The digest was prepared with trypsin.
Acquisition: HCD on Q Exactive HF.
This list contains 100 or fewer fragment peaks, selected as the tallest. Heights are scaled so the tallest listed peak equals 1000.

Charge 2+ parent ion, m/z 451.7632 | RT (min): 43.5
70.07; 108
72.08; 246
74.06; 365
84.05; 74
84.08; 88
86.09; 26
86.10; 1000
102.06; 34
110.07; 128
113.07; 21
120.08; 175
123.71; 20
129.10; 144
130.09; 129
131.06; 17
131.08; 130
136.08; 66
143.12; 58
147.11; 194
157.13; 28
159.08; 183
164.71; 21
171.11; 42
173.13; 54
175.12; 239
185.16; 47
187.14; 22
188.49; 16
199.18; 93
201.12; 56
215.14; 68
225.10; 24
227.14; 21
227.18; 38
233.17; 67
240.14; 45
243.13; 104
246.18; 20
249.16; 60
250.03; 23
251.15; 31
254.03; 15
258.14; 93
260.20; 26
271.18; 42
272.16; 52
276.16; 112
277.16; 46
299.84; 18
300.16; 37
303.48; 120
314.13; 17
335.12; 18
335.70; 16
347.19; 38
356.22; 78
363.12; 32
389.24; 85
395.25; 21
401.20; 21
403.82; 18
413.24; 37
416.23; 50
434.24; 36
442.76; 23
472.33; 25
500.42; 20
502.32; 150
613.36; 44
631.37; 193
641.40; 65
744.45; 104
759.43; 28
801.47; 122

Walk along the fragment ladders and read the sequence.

Since the precursor at m/z 451.7632 has charge 2+, its neutral mass is 901.512 Da.

For the y series, read from the C-terminus and start from water plus a proton (19.018):
y1 147.11: +128.09 = K
y2 276.16: +129.05 = E
y3 389.24: +113.08 = L/I
y4 502.32: +113.08 = L/I
y5 631.37: +129.05 = E
y6 744.45: +113.08 = L/I
y7 801.47: +57.02 = G
What is left from the last y ion to MH+: 101.05 = T

The b series goes from the N-terminus, and its starting value is a proton (1.007):
b2 159.08: +158.07 = a mass that would fit A + S, or G + T
b3 272.16: +113.08 = L/I
b4 401.20: +129.04 = E

TGLELLEK is the matched peptide, and its calculated mass is 901.512 Da. The ladders do not distinguish L from I.

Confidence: firm
Fragment assignments: 86.10 L/I immonium | 74.06 a1 | 147.11 y1 | 631.37 y5 | 159.08 b2 | 502.32 y4 | 129.10 y1-H2O | 131.08 a2 | 130.09 y1-NH3 | 801.47 y7 | 276.16 y2 | 243.13 int(LE) | 744.45 y6 | 199.18 int(LL-CO) | 258.14 y2-H2O | 84.08 K-NH3 immonium | 389.24 y3 | 356.22 int(LEL) | 84.05 E-H2O immonium | 215.14 int(LE-CO) | 143.12 int(GL-CO) | 272.16 b3 | 613.36 y5-H2O | 171.11 int(GL) | 227.18 int(LL) | 300.16 int(GLE) | 102.06 E immonium | 401.20 b4